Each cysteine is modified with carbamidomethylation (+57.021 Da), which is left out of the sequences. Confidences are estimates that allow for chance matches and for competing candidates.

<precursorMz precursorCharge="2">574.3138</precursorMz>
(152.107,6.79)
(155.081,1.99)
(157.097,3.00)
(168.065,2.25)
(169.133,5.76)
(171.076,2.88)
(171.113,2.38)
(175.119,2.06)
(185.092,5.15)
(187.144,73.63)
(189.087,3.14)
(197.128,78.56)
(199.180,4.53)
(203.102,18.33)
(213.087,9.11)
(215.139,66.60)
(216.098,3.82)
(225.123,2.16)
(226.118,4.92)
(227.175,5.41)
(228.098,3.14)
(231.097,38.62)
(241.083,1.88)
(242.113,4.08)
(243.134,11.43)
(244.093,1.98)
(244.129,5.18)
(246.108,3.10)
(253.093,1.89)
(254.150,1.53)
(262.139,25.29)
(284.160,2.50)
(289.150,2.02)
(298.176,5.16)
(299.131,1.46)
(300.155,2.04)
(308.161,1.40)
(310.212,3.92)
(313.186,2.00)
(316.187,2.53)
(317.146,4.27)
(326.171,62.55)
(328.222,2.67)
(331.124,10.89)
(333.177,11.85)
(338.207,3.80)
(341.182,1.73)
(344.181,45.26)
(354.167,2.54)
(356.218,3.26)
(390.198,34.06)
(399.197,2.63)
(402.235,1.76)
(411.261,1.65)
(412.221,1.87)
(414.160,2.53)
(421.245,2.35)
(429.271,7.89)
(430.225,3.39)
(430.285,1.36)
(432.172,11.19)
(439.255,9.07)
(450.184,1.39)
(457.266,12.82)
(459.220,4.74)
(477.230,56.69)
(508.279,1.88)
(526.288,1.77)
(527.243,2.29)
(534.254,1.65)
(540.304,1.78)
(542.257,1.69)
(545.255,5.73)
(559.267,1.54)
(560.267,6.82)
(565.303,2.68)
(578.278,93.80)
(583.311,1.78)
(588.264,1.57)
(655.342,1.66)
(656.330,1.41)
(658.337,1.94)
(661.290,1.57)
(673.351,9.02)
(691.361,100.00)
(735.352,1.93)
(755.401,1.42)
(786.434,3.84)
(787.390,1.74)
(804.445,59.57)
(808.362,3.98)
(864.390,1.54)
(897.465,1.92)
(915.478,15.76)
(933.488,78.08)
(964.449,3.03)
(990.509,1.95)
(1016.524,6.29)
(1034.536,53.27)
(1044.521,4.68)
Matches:
1. ITEILTSGADK (confidence 99%)
Modifications: none
Share of listed intensity explained: 88%
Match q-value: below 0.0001
Residues whose order the peaks leave open: D10-K11
Ions assigned:
* 171.076 = int(TS-H2O)
* 187.144 = a2
* 189.087 = int(TS)
* 197.128 = b2-H2O
* 199.180 = int(IL-CO)
* 203.102 = int(TE-CO)
* 213.087 = int(TE-H2O)
* 215.139 = b2
* 216.098 = int(SGA)
* 225.123 = int(EI-H2O)
* 227.175 = int(IL)
* 228.098 = int(TSG-H2O)
* 231.097 = int(TE)
* 243.134 = int(EI)
* 244.093 = int(GAD)
* 244.129 = y2-H2O
* 246.108 = int(TSG)
* 262.139 = y2
* 310.212 = int(ILT-H2O)
* 316.187 = a3
* 317.146 = int(TSGA)
* 326.171 = b3-H2O
* 328.222 = int(ILT)
* 331.124 = int(SGAD)
* 333.177 = y3
* 338.207 = int(EIL-H2O)
* 344.181 = b3
* 356.218 = int(EIL)
* 390.198 = y4
* 429.271 = a4
* 439.255 = b4-H2O
* 457.266 = b4
* 459.220 = y5-H2O
* 477.230 = y5
* 560.267 = y6-H2O
* 565.303 = parent-H2O++
* 578.278 = y6
* 673.351 = y7-H2O
* 691.361 = y7
* 786.434 = y8-H2O
* 804.445 = y8
* 915.478 = y9-H2O
* 933.488 = y9
* 1016.524 = y10-H2O
* 1034.536 = y10

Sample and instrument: The study's record names Alteromonas macleodii and Ruegeria pomeroyi DSS-3. Conditions of this sample: strain: DSS-3; material: cells; medium: glucose + acetate. Proteolysis: trypsin. The peptides were measured on Orbitrap Fusion.